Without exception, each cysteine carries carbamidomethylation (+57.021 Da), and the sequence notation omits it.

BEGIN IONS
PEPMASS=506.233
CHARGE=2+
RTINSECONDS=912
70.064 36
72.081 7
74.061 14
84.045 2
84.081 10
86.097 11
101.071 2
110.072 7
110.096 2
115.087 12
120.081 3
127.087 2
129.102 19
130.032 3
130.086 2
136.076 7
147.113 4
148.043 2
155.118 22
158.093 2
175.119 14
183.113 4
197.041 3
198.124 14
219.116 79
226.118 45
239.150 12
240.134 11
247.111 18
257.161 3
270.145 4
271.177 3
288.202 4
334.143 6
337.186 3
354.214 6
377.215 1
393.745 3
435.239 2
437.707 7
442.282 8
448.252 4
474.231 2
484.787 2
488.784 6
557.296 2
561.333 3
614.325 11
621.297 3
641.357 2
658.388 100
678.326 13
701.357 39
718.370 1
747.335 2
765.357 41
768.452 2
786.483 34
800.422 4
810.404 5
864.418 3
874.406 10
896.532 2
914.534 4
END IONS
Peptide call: M(+15.99)VSGDAM(+15.99)LR
Confidence in the match: 99%
Formula: C39H70N12O15S2
Explained intensity: 38%
Cleavages seen: 7 of 8
Protein match: WSC domain-containing protein (SMACR_06718, A0A8S8ZFI5)
Location: 132-140
Organism: Sordaria macrospora
Measured neutral mass: 1010.451 Da
Residues whose order the peaks leave open: D5-A6
Fragment ions: 219.116 [a2], 765.357 [y7], 701.357 [y7-CH4SO], 247.111 [b2], 175.119 [y1], 678.326 [y6], 86.097 [L/I immonium], 614.325 [y6-CH4SO], 72.081 [V immonium], 334.143 [b3], 288.202 [y2], 800.422 [y8-CH4SO], 270.145 [b3-CH4SO], 183.113 [b2-CH4SO], 621.297 [y5], 864.418 [y8], 271.177 [y2-NH3], 474.231 [parent-CH4SO++], 435.239 [y3], 158.093 [y1-NH3]

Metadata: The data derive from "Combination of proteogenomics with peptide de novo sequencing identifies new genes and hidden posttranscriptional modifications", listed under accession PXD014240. The sample analysed here came from Sordaria macrospora. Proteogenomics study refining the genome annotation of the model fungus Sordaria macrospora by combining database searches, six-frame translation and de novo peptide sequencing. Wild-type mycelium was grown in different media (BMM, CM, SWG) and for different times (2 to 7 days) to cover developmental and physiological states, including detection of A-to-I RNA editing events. Experimental condition: strain: R19027 (wild type); genotype: wild type; genome: PRJNA391581; material: mycelium; time: 7 days; medium: BMM liquid medium; method: trypsin digestion, pH 8. Proteins were proteolysed with trypsin.